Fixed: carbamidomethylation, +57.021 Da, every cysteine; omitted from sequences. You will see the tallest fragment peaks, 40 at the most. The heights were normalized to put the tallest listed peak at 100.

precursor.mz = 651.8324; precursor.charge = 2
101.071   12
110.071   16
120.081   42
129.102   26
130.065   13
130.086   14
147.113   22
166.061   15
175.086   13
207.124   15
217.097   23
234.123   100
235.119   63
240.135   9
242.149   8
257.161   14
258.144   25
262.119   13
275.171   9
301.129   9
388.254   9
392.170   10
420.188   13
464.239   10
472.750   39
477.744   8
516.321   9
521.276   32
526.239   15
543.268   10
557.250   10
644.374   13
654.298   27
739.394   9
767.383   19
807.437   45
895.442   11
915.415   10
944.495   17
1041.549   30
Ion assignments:
mz,ion
234.123,a2
235.119,internal PH
807.437,y6
120.081,immonium F
472.750,y7 2+
521.276,y8 2+
1041.549,y8
654.298,internal PHYQQ
129.102,y1-H2O
258.144,y2-NH3
147.113,y1
767.383,internal PHYQQL
944.495,y7
110.071,immonium H
207.124,internal PH-CO
526.239,internal PHYQ
130.086,y1-NH3
257.161,y2-H2O
420.188,internal YQQ
262.119,b2
644.374,y5
101.071,immonium Q
464.239,y7-NH3 2+
557.250,internal HYQQ
915.415,b7
388.254,y3
301.129,internal HY
275.171,y2
516.321,y4
242.149,internal QL
Proposed peptide: NFPHYQQLQK, probability 0.99
PTMs: none; Precursor error: -1.1 ppm; Matched intensity: 85%; Observed mass: 1301.650 Da; Order not shown by the fragments: N1-F2

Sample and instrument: Conditions of this sample: run type: standard. The method of fragmentation was HCD. Source: synthetic peptides.